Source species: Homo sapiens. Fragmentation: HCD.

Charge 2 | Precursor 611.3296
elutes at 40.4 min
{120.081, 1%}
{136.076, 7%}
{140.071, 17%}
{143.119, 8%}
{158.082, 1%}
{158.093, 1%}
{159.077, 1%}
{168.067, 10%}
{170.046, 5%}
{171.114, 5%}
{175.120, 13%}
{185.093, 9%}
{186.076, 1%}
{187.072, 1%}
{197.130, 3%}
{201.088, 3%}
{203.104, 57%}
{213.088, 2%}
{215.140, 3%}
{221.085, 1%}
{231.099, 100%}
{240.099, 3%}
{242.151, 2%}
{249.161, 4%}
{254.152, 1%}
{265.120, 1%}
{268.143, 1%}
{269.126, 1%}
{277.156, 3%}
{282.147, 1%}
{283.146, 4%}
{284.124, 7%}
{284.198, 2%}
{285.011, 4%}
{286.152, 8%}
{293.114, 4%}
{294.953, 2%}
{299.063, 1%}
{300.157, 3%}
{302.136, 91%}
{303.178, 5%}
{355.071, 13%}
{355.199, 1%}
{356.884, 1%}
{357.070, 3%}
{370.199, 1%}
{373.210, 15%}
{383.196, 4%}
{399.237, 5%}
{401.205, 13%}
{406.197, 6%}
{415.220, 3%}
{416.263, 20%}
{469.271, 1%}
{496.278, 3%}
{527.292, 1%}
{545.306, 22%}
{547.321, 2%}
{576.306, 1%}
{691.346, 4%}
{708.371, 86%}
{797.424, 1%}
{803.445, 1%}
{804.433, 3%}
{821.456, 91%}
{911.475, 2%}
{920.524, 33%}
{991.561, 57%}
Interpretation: TEAVIYEIQR, 0.99
Modifications: none | Formula: C54H88N14O18 | Calculated monoisotopic mass: 1220.6401 Da | Precursor error: +3.7 ppm | Matched intensity: 87% | Bonds covered: 8 of 9 | Protein: Cytochrome P450 2B6 (CYP2B6, P20813) | Location: 349-358 | Protein's organism: Homo sapiens
Peak assignments: y1 (175.120), y2 (303.178), y3 (416.263), y4 (545.306), y5 (708.371), y6 (821.456), y7 (920.524), y8 (991.561), b2 (231.099), b3 (302.136), b4 (401.205), y1-NH3 (158.093), y2-NH3 (286.152), y3-NH3 (399.237), y4-H2O (527.292), y5-NH3 (691.346), y6-H2O (803.445), y6-NH3 (804.433), b2-H2O (213.088), b3-H2O (284.124), b4-H2O (383.196), a2 (203.104), a4 (373.210), internal AV-CO (143.119), internal AV (171.114), internal EA (201.088), internal IQ (242.151), internal IY-CO (249.161), internal YE-CO (265.120), internal IY (277.156), internal EAV-H2O (282.147), internal AVI (284.198), internal YE (293.114), internal EAV (300.157), internal IYE (406.197), Y immonium (136.076)